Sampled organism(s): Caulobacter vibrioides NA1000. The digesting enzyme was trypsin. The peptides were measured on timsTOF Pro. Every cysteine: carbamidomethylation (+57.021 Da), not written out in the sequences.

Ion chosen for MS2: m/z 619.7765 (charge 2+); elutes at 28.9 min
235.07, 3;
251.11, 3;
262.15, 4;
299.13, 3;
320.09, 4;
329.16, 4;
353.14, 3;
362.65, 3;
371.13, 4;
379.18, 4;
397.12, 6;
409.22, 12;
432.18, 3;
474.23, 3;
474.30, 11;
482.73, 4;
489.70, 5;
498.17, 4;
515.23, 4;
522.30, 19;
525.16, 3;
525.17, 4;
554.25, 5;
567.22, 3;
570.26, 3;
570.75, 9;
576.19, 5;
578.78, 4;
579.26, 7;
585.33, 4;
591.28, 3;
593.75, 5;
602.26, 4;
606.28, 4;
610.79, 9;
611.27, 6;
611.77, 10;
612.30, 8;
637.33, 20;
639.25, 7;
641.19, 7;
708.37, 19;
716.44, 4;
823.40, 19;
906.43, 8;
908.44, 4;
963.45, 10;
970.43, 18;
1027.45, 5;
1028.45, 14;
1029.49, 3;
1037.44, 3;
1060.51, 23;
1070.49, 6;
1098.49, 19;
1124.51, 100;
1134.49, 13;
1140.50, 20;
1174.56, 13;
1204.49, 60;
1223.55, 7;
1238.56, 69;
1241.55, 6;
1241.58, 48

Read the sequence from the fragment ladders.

The 2+ precursor ion, m/z 619.7765, has neutral mass 1237.538 Da.

In the y series, reading runs from the C-terminus and begins at water plus a proton (19.018):
y(n) 409.22: +390.20 = an unassigned stretch
y(n) 522.30: +113.08 = L/I
y(n) 637.33: +115.03 = D
y(n) 708.37: +71.04 = A
y(n) 823.40: +115.03 = D
y(n) 970.43: +147.03 = M(+15.99)
y(n) 1027.45: +57.02 = G
y(n) 1124.51: +97.06 = P
From the end of the y ladder to the whole peptide (MH+): 114.04 = N

Together the steps give NPGM[Oxidation]DADL[390.20 Da], with each open stretch written as its mass. L = Leu or Ile.

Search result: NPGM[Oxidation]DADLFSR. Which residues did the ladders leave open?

Gap 390.20 -> FSR (390.202)
Whole peptide: calculated 1237.540 Da, measured 1237.538.

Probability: 99%
Peak assignments: 251.11: b3-H2O | 320.09: internal GM[Oxidation]D | 409.22: y3 | 522.30: y4 | 611.27: prec-NH3^2+ | 637.33: y5 | 708.37: y6 | 823.40: y7 | 906.43: y8-CH4SO | 963.45: y9-CH4SO | 970.43: y8 | 1027.45: y9 | 1060.51: y10-CH4SO | 1124.51: y10 | 1238.56: prec